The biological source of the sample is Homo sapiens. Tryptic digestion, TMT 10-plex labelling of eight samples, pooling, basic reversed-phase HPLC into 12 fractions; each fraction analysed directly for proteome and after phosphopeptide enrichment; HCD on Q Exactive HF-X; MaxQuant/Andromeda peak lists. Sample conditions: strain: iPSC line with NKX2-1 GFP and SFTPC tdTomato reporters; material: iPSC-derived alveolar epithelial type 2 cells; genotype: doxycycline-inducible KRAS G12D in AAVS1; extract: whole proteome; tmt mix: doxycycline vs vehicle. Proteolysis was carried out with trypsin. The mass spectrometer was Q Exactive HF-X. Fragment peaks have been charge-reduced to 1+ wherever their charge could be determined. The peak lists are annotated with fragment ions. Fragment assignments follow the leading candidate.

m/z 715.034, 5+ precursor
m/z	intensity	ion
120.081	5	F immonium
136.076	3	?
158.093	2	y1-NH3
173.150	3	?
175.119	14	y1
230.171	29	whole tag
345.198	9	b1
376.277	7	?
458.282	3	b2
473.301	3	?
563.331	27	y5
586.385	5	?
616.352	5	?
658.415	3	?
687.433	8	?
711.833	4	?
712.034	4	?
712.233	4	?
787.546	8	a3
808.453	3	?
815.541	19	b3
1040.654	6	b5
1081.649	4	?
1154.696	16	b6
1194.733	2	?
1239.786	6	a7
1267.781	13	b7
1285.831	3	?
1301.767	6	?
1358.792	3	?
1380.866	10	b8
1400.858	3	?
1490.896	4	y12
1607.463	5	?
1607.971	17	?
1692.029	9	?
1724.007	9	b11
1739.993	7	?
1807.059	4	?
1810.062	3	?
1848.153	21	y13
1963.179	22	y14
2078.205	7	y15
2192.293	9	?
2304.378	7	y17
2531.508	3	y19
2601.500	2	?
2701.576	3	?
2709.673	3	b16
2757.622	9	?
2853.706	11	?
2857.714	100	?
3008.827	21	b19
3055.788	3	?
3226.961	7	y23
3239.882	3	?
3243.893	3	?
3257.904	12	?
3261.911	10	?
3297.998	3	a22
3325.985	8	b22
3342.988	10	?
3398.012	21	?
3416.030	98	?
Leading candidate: (+229.16)-DLK(+229.16)PQNLLIDDK(+229.16)GTIK(+229.16)LADFGLAR (99%)
Modified residues: a TMT 6/10/11-plex tag on the N-terminus, a TMT 6/10/11-plex tag on K3, a TMT 6/10/11-plex tag on K12 and a TMT 6/10/11-plex tag on K16 | Bond coverage: 15 of 23 | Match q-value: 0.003 | Protein match: Cyclin-dependent kinase 1 (CDK1, P06493) | Position in protein: 128-151 | Taxon: Homo sapiens | Neutral mass: 3570.134 Da | Order not shown by the fragments: P4-Q5, G13-K16, L17-D19, F20-L22